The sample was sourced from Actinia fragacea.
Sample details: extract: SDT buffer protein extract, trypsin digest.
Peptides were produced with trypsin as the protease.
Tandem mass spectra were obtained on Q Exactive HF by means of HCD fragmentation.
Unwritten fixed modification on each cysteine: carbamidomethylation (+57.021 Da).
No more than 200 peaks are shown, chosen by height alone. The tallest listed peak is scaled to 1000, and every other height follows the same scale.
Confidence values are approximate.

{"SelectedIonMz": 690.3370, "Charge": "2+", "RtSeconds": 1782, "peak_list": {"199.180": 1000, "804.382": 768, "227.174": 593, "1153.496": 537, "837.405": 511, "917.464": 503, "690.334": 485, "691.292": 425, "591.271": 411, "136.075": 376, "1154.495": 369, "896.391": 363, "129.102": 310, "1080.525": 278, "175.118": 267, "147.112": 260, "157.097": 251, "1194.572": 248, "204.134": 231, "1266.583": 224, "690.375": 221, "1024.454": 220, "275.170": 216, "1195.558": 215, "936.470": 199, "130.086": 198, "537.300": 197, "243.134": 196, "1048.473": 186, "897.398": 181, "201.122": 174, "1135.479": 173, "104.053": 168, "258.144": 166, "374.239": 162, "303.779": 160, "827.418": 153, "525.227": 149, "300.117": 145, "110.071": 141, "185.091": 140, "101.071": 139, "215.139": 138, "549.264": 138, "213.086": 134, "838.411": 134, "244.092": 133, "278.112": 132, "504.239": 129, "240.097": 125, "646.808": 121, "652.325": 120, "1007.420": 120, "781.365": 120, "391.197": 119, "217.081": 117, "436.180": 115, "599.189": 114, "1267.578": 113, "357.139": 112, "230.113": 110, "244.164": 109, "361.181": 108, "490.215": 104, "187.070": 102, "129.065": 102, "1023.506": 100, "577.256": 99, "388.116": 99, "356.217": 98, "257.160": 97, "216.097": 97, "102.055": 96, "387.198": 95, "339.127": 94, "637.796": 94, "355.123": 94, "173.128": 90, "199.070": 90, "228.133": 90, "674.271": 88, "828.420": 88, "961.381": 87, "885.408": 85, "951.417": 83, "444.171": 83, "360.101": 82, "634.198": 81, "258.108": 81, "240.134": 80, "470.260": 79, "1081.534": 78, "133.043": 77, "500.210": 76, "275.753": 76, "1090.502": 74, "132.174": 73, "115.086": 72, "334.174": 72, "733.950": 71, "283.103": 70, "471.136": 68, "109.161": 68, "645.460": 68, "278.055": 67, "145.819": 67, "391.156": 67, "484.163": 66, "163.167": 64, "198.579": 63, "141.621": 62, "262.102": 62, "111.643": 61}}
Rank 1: ILEQDEDYVQK [99%]
Formula: C60H94N14O23
Mass error: -1.6 ppm
Matched intensity: 38%
Cleavages seen: 10 of 10
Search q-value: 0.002
Protein match: Nucleobindin-2-like (LOC116300255, A0A6P8IEY0)
Order not shown by the fragments: none
Annotation: 101.071: imm Q, 102.055: imm E, 129.102: y1-H2O, 130.086: y1-NH3, 136.075: imm Y, 147.112: y1, 199.180: a2, 227.174: b2, 257.160: y2-H2O, 258.144: y2-NH3, 275.170: y2, 356.217: b3, 360.101: int(DED), 374.239: y3, 391.197: int(YVQ), 537.300: y4, 577.256: y9 2+, 652.325: y5, 690.334: precursor 2+, 781.365: y6, 896.391: y7, 897.398: y7 13C, 1007.420: y8-NH3, 1024.454: y8, 1135.479: y9-H2O, 1153.496: y9, 1154.495: y9 13C, 1266.583: y10, 1267.578: y10 13C